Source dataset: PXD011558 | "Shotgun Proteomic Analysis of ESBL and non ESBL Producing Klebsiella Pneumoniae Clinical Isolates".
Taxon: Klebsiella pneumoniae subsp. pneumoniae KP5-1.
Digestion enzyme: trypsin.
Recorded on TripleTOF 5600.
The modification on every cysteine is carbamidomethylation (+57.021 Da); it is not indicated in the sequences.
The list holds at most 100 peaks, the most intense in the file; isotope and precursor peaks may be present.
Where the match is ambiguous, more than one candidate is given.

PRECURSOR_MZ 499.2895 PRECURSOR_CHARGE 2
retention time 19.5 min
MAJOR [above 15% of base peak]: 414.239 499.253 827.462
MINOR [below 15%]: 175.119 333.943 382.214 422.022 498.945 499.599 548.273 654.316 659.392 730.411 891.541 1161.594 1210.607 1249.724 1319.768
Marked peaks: y(1)+ (175.119), b(5)+ (414.239)
Peptide call: AGLATVAAAPR
Assignment confidence: 60%
Other contenders: none of these, probability 40%
Precursor neutral mass: 996.564 Da